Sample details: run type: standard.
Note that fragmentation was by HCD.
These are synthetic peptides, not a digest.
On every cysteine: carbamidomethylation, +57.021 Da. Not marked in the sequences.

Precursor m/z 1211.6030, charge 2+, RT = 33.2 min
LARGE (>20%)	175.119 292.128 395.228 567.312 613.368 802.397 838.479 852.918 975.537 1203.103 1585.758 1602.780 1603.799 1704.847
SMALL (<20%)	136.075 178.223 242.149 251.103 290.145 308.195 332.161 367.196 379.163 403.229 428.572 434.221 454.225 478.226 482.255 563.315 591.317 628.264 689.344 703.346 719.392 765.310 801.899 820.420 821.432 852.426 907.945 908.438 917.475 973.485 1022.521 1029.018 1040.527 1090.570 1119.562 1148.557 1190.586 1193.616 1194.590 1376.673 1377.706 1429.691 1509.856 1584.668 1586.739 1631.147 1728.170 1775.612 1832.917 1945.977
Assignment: VSYQLQTPEGQTDHPQPILDR (very high)
Modifications: none; Formula: C105H164N30O36; Matched intensity: 49%; Bonds covered: 13 of 20; Stretches of unproven order: V1-Q4, G10-T12, P15-Q16, P17-I18
Explained peaks:
imm Y: 136.075
y1+: 175.119
internal QL: 242.149
internal SY: 251.103
y2+: 290.145
internal YQ: 292.128
b3-H2O+: 332.161
internal SYQ: 379.163
y3+: 403.229
b4+: 478.226
a5+: 563.315
b5+: 591.317
y5+: 613.368
y14++: 801.899
b7-H2O+: 802.397
b7+: 820.420
y7+: 838.479
y15++: 852.426
y16-NH3++: 907.945
b8+: 917.475
y8+: 975.537
y9+: 1090.570
p-NH3++: 1203.103
y12+: 1376.673
y14-NH3+: 1585.758
y14+: 1602.780